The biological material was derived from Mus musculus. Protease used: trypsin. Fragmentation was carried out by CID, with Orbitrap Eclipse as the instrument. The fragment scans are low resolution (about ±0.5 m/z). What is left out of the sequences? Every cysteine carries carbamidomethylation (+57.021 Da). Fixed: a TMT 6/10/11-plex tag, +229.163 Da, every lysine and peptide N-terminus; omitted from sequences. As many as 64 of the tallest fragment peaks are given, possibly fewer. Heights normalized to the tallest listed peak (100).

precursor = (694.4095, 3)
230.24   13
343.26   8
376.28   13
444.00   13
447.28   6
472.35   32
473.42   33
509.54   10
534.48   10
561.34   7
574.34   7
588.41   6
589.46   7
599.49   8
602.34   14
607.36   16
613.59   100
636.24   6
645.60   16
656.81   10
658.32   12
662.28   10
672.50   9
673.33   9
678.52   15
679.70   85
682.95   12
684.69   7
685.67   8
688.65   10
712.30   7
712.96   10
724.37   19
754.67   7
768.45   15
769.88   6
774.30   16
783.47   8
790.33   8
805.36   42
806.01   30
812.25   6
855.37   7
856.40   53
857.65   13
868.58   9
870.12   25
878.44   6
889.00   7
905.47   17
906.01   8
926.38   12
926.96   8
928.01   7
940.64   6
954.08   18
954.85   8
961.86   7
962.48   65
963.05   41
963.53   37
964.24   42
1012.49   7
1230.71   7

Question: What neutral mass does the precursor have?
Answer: 2080.207 Da. Working: subtract the proton mass 1.00728 from the m/z, then multiply by 3.

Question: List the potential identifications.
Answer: LEPSLVKPTPGMTPR - firm

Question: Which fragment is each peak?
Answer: b1 343.26, b2 472.35, y5 561.34, y9^2+ 607.36, b7^2+ 613.59, y10^2+ 656.81, y6 658.32, b8^2+ 662.28, precursor-18^3+ 688.65, b9^2+ 712.30, y13^2+ 805.36, y8 856.40, b6 868.58, y14^2+ 870.12, b13^2+ 905.47, b14^2+ 954.08

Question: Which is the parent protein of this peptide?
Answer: Borealin (Cdca8, Q8BHX3), residues 186 to 200.

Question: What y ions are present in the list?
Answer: y5, y6, y8, y9, y10, y13 and y14.

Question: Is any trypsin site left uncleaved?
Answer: None were missed.

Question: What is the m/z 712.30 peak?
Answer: m/z 712.30, ion b9^2+, the first 9 residues (LEPSLVKPT), charge 2+.